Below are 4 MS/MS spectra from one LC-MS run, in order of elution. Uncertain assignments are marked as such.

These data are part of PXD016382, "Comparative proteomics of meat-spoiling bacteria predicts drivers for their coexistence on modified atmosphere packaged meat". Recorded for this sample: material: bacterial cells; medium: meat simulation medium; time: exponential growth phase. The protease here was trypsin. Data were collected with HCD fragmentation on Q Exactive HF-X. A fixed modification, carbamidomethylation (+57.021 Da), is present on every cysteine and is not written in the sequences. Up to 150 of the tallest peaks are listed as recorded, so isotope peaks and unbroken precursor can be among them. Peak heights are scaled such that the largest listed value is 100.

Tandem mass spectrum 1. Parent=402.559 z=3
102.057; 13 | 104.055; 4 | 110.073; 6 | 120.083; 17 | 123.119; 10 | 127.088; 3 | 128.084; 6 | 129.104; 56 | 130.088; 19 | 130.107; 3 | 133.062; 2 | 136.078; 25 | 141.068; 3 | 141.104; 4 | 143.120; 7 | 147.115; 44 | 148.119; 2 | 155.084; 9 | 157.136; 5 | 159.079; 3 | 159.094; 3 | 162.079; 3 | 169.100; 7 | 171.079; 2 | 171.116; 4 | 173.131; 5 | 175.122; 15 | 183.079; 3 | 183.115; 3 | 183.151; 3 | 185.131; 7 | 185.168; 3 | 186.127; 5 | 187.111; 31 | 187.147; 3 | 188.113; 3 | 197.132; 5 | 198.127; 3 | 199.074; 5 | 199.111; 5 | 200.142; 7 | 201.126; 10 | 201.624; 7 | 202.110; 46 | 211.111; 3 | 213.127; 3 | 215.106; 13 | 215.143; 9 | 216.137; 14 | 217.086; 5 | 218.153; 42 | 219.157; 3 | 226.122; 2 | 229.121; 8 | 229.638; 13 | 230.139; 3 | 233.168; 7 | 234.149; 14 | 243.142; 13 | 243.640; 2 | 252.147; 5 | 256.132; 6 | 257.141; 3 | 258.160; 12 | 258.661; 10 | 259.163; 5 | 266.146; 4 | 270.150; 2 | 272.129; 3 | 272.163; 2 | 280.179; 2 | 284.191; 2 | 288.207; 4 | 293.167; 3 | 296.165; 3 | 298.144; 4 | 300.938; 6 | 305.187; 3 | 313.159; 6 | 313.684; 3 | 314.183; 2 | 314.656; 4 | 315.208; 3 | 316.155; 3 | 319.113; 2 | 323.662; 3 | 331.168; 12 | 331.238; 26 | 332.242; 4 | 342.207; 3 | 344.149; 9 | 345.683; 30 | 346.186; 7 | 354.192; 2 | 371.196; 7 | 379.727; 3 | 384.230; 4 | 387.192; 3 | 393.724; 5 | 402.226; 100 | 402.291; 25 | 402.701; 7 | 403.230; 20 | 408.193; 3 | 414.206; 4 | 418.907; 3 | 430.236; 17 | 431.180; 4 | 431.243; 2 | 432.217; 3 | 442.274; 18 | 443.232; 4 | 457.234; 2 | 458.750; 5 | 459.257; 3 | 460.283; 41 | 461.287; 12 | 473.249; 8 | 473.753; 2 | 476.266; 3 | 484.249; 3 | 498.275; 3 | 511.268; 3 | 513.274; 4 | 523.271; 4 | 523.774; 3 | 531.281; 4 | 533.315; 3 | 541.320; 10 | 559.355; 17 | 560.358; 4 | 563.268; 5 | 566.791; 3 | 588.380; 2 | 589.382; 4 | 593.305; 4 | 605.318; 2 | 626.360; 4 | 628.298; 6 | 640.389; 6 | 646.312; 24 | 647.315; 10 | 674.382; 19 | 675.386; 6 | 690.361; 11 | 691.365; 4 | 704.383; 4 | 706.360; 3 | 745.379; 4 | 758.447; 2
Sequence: SKDVTDVEIAK isolated at M+1
Confidence: firm
Measured neutral mass: 1204.655 Da (M+1 peak)
Peaks accounted for: 147.115 -> y1, 218.153 -> y2, 331.238 -> y3, 460.283 -> y4, 559.355 -> y5, 280.179 -> y5 2+, 674.382 -> y6, 216.137 -> b2, 331.168 -> b3, 430.236 -> b4, 531.281 -> b5, 266.146 -> b5 2+, 646.312 -> b6, 323.662 -> b6 2+, 745.379 -> b7, 129.104 -> y1-H2O, 130.088 -> y1-NH3, 200.142 -> y2-H2O, 201.126 -> y2-NH3, 442.274 -> y4-H2O, 198.127 -> b2-H2O, 199.111 -> b2-NH3, 313.159 -> b3-H2O, 513.274 -> b5-H2O, 257.141 -> b5-H2O 2+, 628.298 -> b6-H2O, 314.656 -> b6-H2O 2+, 402.226 -> prec 3+, 298.144 -> int. DVT-H2O, 316.155 -> int. DVT, 342.207 -> int. VEI, 344.149 -> int. DVE, 457.234 -> int. DVEI, 102.057 -> immonium E, 130.107 -> y1-H2O iso1, 148.119 -> y1 iso1, 219.157 -> y2 iso1, 332.242 -> y3 iso1, 431.243 -> b4 iso1, 461.287 -> y4 iso1, 560.358 -> y5 iso1, 647.315 -> b6 iso1, 675.386 -> y6 iso1

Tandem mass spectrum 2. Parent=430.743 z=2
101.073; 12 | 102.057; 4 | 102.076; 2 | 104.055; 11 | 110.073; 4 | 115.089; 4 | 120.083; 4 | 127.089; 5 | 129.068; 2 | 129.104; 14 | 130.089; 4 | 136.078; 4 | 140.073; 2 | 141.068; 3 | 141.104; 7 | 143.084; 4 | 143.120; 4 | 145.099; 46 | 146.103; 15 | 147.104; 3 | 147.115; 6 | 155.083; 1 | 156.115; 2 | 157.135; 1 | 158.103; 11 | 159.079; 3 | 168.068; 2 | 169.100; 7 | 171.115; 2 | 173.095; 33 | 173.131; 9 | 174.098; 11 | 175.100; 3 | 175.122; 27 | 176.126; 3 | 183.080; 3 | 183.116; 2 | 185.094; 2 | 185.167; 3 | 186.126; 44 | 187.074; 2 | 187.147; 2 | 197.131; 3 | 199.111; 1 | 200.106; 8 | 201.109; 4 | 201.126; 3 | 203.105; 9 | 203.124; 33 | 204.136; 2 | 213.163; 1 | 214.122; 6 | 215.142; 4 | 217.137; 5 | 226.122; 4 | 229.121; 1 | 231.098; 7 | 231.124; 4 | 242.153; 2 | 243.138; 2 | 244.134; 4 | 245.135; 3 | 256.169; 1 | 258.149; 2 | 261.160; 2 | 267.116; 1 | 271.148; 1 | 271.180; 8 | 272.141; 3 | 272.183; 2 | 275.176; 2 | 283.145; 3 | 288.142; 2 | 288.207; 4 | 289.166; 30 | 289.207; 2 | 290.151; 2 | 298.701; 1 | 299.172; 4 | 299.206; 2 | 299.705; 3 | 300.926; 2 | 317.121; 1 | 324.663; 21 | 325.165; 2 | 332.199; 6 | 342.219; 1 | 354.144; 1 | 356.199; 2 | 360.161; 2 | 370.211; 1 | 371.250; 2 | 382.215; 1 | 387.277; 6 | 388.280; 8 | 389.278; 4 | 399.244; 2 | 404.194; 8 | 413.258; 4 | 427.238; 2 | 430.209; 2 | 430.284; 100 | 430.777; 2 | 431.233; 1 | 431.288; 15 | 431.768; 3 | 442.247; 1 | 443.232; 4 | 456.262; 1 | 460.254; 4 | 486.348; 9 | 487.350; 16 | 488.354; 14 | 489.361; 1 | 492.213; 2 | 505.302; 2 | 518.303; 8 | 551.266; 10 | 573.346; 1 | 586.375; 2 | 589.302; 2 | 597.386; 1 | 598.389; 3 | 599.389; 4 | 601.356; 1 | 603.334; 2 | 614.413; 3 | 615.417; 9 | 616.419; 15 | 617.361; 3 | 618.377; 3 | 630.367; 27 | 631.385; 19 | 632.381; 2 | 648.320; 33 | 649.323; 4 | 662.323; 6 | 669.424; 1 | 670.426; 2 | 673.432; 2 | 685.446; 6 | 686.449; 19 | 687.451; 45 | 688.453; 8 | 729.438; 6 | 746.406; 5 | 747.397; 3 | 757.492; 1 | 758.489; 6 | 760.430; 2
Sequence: MVGLQGAGK
Confidence: good
Measured neutral mass: 859.471 Da
Peaks accounted for: 147.115 -> y1, 204.136 -> y2, 275.176 -> y3, 332.199 -> y4, 460.254 -> y5, 573.346 -> y6, 630.367 -> y7, 729.438 -> y8, 288.142 -> b3, 129.104 -> y1-H2O, 130.089 -> y1-NH3, 186.126 -> y2-H2O, 258.149 -> y3-NH3, 443.232 -> y5-NH3, 203.124 -> a2, 101.073 -> immonium Q, 104.055 -> immonium M, 102.076 -> immonium Q iso1

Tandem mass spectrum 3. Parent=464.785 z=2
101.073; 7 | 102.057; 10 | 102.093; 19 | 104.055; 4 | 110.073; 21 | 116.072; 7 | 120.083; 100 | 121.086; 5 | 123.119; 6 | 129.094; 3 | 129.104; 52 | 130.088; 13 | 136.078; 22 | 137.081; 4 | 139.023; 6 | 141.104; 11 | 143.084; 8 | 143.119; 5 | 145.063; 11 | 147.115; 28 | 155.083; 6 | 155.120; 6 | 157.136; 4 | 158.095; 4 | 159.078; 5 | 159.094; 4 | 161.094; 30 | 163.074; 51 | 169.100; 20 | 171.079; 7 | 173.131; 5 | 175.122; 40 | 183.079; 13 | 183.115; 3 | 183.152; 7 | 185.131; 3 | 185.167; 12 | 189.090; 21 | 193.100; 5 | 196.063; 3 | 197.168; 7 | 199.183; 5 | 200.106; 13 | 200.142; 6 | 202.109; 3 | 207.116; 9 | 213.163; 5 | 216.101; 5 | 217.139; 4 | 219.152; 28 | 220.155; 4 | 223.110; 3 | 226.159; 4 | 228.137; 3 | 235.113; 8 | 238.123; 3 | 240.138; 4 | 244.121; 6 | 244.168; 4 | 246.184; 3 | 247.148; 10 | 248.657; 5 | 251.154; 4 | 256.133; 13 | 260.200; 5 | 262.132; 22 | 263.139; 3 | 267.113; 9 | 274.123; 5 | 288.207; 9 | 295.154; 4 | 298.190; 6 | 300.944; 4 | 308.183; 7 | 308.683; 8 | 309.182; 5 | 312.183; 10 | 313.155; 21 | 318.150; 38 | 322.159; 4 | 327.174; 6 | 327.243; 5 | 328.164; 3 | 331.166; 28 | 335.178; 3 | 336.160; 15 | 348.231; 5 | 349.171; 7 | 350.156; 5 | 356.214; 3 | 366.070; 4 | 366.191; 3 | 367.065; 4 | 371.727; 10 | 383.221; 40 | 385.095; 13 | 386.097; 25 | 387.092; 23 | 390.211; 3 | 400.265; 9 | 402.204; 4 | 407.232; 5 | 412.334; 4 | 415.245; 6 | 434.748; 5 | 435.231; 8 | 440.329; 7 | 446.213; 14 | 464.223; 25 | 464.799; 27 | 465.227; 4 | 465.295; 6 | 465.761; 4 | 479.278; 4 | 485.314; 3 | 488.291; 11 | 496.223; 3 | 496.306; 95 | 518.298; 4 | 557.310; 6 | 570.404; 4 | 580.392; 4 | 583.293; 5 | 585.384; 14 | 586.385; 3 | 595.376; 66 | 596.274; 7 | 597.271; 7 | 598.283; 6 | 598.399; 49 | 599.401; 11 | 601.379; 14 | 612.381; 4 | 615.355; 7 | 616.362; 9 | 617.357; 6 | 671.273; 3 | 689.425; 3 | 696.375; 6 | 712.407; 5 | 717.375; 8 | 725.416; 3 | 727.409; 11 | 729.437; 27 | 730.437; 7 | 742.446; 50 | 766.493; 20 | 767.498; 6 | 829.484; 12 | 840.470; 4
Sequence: KVVISAPASG
Confidence: fair
Measured neutral mass: 927.555 Da
Peaks accounted for: 163.074 -> y2, 331.166 -> y4, 402.204 -> y5, 327.243 -> b3, 440.329 -> b4, 598.399 -> b6, 348.231 -> b7 2+, 766.493 -> b8, 145.063 -> y2-H2O, 216.101 -> y3-H2O, 313.155 -> y4-H2O, 580.392 -> b6-H2O, 412.334 -> a4, 570.404 -> a6, 599.401 -> b6 iso1, 767.498 -> b8 iso1

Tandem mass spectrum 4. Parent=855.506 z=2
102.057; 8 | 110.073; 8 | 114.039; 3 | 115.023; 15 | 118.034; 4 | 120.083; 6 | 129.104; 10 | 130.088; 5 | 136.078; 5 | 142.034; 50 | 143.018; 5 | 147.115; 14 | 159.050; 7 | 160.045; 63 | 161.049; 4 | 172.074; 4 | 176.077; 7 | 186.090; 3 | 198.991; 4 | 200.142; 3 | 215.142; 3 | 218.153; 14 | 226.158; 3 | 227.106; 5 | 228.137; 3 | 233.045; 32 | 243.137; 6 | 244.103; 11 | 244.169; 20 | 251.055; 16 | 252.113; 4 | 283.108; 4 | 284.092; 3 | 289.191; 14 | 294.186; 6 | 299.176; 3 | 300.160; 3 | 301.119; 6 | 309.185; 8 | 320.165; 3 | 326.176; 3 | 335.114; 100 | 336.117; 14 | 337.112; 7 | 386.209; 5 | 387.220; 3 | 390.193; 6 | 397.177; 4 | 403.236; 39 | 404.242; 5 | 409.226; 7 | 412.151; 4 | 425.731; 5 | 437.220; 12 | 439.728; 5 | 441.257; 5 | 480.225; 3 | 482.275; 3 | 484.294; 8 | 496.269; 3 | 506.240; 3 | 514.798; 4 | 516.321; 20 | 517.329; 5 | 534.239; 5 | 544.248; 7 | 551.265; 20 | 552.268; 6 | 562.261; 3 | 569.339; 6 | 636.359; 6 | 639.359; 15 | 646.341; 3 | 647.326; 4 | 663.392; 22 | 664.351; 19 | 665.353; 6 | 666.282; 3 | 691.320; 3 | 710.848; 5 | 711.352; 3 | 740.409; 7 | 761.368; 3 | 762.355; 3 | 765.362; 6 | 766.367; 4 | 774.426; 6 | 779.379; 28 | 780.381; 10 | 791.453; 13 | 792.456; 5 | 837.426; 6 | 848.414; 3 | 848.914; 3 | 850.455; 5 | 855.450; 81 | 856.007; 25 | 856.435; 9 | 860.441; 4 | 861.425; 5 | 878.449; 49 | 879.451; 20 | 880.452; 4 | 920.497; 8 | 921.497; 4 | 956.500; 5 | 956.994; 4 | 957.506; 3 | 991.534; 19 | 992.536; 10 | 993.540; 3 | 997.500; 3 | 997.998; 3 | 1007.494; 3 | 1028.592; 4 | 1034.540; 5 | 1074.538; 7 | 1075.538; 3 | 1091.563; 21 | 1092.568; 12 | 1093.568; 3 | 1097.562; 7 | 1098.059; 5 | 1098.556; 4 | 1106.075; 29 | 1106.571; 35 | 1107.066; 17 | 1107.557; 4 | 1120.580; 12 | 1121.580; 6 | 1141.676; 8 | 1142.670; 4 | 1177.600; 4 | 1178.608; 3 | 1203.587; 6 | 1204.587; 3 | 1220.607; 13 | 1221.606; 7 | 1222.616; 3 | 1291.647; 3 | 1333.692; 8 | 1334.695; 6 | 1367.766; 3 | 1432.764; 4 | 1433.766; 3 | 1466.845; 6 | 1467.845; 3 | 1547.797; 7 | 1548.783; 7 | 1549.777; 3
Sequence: RVLN[Deamidated]STTALALPEVPK
Confidence: tentative
Measured neutral mass: 1708.997 Da
Peaks accounted for: 147.115 -> y1, 244.169 -> y2, 569.339 -> y5, 484.294 -> b4, 1028.592 -> b10, 514.798 -> b10 2+, 1141.676 -> b11, 1367.766 -> b13, 1466.845 -> b14, 129.104 -> y1-H2O, 130.088 -> y1-NH3, 226.158 -> y2-H2O, 102.057 -> immonium E, 1142.670 -> b11 iso1, 1467.845 -> b14 iso1